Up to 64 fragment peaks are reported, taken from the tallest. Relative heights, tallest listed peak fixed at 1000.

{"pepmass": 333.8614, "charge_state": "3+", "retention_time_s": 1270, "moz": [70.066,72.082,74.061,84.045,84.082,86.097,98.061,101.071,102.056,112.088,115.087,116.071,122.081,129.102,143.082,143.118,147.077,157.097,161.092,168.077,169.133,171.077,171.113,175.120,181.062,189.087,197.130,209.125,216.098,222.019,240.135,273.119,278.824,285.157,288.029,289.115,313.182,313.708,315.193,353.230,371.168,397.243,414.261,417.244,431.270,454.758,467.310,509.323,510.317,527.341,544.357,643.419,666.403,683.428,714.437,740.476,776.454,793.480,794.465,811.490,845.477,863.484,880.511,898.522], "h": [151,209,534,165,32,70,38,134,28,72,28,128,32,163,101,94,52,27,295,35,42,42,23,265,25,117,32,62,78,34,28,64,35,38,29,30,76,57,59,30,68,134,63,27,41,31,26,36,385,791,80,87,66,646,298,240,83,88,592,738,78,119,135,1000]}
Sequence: TSQGVPVRR (99%)
Modified residues: none
Elemental formula: C41H74N16O13
Calculated monoisotopic mass: 998.5621 Da
Precursor mass error: +0.2 ppm
Intensity explained: 73%
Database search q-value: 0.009
Residues the ladder does not order: P6-R8
Peak identities: 70.07 (Imm-P) | 72.08 (Imm-V) | 74.06 (a1) | 84.05 (Imm-Q-NH3) | 101.07 (Imm-Q) | 112.09 (Imm-R-NH3) | 129.10 (internal GV-CO) | 157.10 (internal GV) | 161.09 (a2) | 169.13 (internal VP-CO) | 171.08 (b2-H2O) | 175.12 (y1) | 189.09 (b2) | 197.13 (internal VP) | 216.10 (internal SQ) | 273.12 (internal SQG) | 285.16 (internal QGV) | 313.71 (y5^2+) | 353.23 (internal PVR) | 510.32 (y4-NH3) | 527.34 (y4) | 666.40 (y6-NH3) | 683.43 (y6) | 794.47 (y7-NH3) | 811.49 (y7) | 880.51 (y8-H2O) | 898.52 (y8)

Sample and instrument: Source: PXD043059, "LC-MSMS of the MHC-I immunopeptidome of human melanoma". The sample was prepared from Homo sapiens. Conditions of this sample: extract: MHC class I immunoprecipitated peptides. There was no protease digestion in this experiment. The mass spectrometer was orbitrap.